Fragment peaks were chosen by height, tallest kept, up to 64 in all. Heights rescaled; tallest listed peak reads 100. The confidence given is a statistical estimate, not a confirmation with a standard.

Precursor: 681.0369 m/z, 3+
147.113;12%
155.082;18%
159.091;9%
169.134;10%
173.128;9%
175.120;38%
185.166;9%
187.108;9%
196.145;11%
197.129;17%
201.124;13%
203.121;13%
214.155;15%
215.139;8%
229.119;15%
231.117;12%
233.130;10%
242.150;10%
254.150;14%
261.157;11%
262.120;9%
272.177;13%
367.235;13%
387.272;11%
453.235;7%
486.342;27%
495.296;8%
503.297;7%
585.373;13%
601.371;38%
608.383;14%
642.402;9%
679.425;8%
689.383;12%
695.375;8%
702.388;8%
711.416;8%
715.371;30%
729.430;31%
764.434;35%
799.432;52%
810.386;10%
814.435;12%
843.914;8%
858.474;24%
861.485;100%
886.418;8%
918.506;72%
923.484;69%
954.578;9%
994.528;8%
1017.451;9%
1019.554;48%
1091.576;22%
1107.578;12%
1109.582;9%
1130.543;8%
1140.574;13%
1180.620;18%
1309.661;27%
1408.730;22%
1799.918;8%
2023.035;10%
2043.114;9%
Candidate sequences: {"IPGVLQAEDVTGPYDVIVR": "99%"}
Formula: C92H149N23O29 | Monoisotopic mass: 2040.0892 Da | Bond coverage: 11 of 18 | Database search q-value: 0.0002 | Protein match: AsnC family protein (SRIMR7_11315, A0ABY3YXF5) | Residues: 25-43 | Organism: Streptomyces rimosus | Stretches of unproven order: I1-V4, L5-Q6, A7-D9, I17-V18
Annotation:
ion	m/z
y7	861.485
y8	918.506
b9	923.484
y9	1019.554
y1	175.120
y5	601.371
y6	764.434
y4	486.342
b12	1180.620
internal-PG	155.082
internal-LQ-CO	214.155
internal-PGV	254.150
b6	608.383
internal-VT	201.124
b4	367.235
y3	387.272
internal-LQ	242.150
internal-VT-CO	173.128
internal-PGVLQ	495.296

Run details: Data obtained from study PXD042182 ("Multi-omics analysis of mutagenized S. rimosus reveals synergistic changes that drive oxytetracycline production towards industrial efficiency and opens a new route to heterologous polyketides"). Species of origin: Streptomyces rimosus subsp. rimosus. Sample details: material: cells. The peptides result from digestion with trypsin. Mass spectrometer used: Q Exactive HF. Where isotope peaks gave a fragment's charge, it was converted to its singly charged m/z.